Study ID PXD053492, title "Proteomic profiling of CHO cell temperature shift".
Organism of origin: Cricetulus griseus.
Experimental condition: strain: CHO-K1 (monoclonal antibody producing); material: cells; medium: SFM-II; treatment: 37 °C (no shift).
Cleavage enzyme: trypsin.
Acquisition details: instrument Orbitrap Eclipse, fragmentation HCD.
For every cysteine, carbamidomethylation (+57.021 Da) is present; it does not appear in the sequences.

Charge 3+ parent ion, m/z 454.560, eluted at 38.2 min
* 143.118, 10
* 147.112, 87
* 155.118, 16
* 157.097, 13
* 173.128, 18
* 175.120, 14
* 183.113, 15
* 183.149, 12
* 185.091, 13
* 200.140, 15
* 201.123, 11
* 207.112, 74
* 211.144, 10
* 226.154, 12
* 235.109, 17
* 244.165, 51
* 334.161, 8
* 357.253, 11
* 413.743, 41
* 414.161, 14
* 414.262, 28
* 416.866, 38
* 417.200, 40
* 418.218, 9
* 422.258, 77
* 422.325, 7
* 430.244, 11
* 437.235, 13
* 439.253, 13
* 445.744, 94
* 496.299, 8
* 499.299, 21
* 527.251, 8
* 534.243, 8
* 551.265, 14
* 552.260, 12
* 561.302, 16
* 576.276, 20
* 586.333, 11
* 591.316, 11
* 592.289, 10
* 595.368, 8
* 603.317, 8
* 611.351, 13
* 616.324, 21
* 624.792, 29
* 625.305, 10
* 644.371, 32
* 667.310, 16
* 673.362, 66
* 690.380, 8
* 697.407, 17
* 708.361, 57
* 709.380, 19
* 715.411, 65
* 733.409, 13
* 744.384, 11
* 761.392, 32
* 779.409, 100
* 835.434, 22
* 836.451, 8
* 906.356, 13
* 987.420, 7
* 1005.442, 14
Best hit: IPSDNPEEHVPK
Match probability: 0.90
Molecular formula: C59H92N16O21; Share of listed intensity explained: 23%; Bond coverage: 5 of 11; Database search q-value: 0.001; From protein: Activity-dependent neuroprotector homeobox protein (Adnp, G3HEU6); Location: 902-913; Organism: Cricetulus griseus; Order not fixed by the main ion series: S3-N5, P6-V10
Interpreted peaks: 147.112 y1+, 183.149 a2+, 211.144 b2+, 226.154 y2-H2O+, 244.165 y2+, 416.866 y11+++, 417.200 y11+++ M+1, 418.218 y7++, 527.251 b5+, 576.276 y10++, 591.316 y5-H2O+, 624.792 y11++, 835.434 y7+